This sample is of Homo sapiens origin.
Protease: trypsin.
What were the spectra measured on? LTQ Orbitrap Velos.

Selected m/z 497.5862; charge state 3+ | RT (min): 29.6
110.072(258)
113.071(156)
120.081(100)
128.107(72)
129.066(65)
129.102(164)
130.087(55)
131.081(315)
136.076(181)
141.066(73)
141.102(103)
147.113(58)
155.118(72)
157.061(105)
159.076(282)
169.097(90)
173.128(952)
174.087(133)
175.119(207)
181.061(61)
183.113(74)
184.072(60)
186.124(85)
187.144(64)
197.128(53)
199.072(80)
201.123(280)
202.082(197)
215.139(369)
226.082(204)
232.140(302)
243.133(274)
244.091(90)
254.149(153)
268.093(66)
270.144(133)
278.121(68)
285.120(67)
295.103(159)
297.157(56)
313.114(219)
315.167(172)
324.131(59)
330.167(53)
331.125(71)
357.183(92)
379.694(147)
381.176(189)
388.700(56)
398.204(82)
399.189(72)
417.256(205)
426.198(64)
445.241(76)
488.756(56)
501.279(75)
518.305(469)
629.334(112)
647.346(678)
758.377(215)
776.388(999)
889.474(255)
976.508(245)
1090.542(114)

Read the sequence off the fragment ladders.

The neutral mass of the precursor (m/z 497.5862, 3+) is 1489.737 Da.

y ions: C-terminus first, starting mass water plus a proton (19.018):
y1 175.119: +156.101 = R
y2 232.140: +57.021 = G
y3 417.256: +185.116 = K(+57.02)
y4 518.305: +101.049 = T
y5 647.346: +129.041 = E
y6 776.388: +129.042 = E
y7 889.474: +113.086 = L/I
y8 976.508: +87.034 = S
y9 1090.542: +114.034 = N
Delta mass, final y ion to intact peptide (MH+): 400.20 = unidentified residues

What the steps support is {400.20}NSLEETK[Carbamidomethyl]GR; they leave the rest open. L = Leu or Ile.

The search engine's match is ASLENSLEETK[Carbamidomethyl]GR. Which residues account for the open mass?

The gap of 400.20 is ASLE, calculated 400.196.
The whole peptide comes to 1489.737 Da, against 1489.737 measured.

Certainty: strong
Fragment assignments: 175.119 is y1, 232.140 is y2, 417.256 is y3, 518.305 is y4, 647.346 is y5, 776.388 is y6, 388.700 is y6++, 889.474 is y7, 445.241 is y7++, 976.508 is y8, 488.756 is y8++, 1090.542 is y9, 159.076 is b2, 501.279 is y4-NH3, 629.334 is y5-H2O, 758.377 is y6-H2O, 379.694 is y6-H2O++, 141.066 is b2-H2O, 254.149 is b3-H2O, 131.081 is a2, 173.128 is int. SL-CO, 174.087 is int. NS-CO, 183.113 is int. SL-H2O, 184.072 is int. NS-H2O, 201.123 is int. SL, 202.082 is int. NS, 215.139 is int. LE-CO, 226.082 is int. EN-H2O, 243.133 is int. LE, 244.091 is int. EN, 297.157 is int. NSL-H2O, 313.114 is int. ENS-H2O, 315.167 is int. NSL, 330.167 is int. SLE, 331.125 is int. ENS